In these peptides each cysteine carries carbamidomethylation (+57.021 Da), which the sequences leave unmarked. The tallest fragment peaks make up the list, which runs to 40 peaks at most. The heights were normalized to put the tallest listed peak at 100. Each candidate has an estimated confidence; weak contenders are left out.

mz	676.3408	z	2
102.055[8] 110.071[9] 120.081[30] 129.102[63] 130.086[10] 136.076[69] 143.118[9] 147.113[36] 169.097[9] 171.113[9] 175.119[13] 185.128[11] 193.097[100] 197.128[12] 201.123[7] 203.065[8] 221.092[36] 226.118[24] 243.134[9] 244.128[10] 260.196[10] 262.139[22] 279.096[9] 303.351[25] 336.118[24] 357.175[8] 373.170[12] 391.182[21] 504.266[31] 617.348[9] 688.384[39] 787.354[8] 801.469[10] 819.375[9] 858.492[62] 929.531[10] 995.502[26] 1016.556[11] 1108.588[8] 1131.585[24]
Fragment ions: 147.113 y(1) +K | 262.139 y(2) +N(deam) | 391.182 y(3) +E | 504.266 y(4) +I | 617.348 y(5) +I | 688.384 y(6) +A | 801.469 y(7) +I | 858.492 y(8) +G | 929.531 y(9) +A | 1016.556 y(10) +S | 1131.585 y(11) +D | 221.092 b(2) +GY | 336.118 b(3) +D | 129.102 y(1)-H2O | 130.086 y(1)-NH3 | 244.128 y(2)-H2O | 373.170 y(3)-H2O | 193.097 a(2) | 143.118 internal GI-CO | 171.113 internal GI | 185.128 internal IA | 203.065 internal DS | 243.134 internal IE | 279.096 internal YD | 102.055 immonium E | 136.076 immonium Y
Assignment: GYDSAGIAIIEN(deam)K
Conf.: firm, 99%
Molecular formula: C59H94N14O22 | Bonds covered: 11 of 12 | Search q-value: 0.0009 | Observed mass: 1350.667 Da | Order not shown by the fragments: G1-Y2

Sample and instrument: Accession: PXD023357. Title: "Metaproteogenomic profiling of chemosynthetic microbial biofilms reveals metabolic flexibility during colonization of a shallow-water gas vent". Experimental condition: organism: microbial mat metagenome (Epsilon- and Gammaproteobacteria); material: filamentous microbial biofilm; setting: shallow-water marine gas vent, about 3 m depth; extract: total protein, Laemmli buffer and urea, in-gel trypsin digest; method: label-free nanoLC-MS/MS, C18, Q Exactive HF, data-dependent acquisition. Enzymatic digestion was performed using trypsin.